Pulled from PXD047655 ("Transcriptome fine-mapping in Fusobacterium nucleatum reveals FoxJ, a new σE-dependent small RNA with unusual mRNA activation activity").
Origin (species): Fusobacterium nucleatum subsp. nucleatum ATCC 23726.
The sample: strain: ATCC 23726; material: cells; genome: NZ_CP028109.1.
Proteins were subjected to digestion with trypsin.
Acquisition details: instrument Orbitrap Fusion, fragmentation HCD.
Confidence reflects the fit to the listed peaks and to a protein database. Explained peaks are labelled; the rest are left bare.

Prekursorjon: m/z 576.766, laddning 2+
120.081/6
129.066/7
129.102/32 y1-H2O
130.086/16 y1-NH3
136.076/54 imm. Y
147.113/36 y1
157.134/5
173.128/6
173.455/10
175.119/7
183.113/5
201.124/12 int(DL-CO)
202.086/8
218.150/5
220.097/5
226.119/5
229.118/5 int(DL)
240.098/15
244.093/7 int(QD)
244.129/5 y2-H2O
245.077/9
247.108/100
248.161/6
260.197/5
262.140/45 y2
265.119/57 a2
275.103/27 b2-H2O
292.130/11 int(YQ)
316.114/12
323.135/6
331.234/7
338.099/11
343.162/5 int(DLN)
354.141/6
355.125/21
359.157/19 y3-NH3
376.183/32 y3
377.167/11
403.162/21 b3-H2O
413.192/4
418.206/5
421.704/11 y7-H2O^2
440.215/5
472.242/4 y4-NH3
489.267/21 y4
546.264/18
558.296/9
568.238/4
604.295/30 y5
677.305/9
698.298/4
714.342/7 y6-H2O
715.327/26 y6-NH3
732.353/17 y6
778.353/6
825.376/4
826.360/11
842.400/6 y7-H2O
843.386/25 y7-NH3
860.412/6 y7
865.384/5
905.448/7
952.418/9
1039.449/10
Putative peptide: EYQQDLNDK [90%]
Modified residues: none; Calculated mass: 1151.5095 Da; Backbone bonds with an ion: 7 of 8; From protein: YARHG domain-containing protein (HMPREF0397_1238, D5RDF3); Position in protein: 326-334; Precursor neutral mass: 1151.517 Da; Order not fixed by the main ion series: E1-Y2